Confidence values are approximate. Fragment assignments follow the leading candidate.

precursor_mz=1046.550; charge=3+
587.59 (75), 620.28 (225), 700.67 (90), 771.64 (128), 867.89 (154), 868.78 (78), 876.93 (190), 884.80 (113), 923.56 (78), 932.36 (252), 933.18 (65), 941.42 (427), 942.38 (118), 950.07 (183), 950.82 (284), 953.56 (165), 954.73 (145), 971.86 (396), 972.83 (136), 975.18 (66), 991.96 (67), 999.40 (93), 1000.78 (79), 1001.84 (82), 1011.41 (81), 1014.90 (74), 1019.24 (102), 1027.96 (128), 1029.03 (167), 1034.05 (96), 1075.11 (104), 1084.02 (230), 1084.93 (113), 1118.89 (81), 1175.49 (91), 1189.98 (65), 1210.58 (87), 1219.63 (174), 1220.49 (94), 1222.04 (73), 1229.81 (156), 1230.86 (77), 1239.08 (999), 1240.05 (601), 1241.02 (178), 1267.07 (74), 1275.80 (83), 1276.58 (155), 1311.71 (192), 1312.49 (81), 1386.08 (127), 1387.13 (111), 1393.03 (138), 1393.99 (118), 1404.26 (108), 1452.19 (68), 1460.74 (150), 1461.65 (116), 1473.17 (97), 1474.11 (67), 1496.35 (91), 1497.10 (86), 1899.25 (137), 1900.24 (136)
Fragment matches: 587.59 y(6) | 620.28 y(13) 2+ | 700.67 y(7) | 771.64 y(8) | 884.80 y(9) | 950.82 b(17) 2+ | 971.86 y(10) | 972.83 y(10) 13C | 999.40 b(18) 2+ | 1001.84 b(9) | 1027.96 b(19) 2+ | 1118.89 b(21)-H2O 2+ | 1175.49 b(22)-H2O 2+ | 1222.04 y(13)-NH3 | 1229.81 b(11) | 1230.86 b(11) 13C | 1239.08 y(13) | 1240.05 y(13) 13C | 1276.58 b(24) 2+ | 1386.08 y(14) | 1387.13 y(14) 13C | 1393.03 b(12) | 1393.99 b(12) 13C | 1452.19 b(28)-H2O 2+ | 1473.17 y(15) | 1474.11 y(15) 13C | 1496.35 b(29) 2+
Rank 1: HLIYGQTTSDLYGSQ[+0.9840]SFPGISLALANALAK, probability 60% or HLIYGQ[+0.9840]TTSDLYGSQSFPGISLALANALAK, probability 20%
The peaks do not settle the modification site.
Neutral mass: 3136.628 Da

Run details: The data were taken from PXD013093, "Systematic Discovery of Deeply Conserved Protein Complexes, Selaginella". Sample species: Selaginella moellendorffii. Sample details: run type: fraction series; material: green tissue; extract: native protein extract, size exclusion chromatography; fraction: SEC fraction 23. The proteins had been digested by trypsin. The mass spectrometer was Orbitrap Fusion Lumos. Fragments were measured at unit resolution, so match them within 0.5 m/z.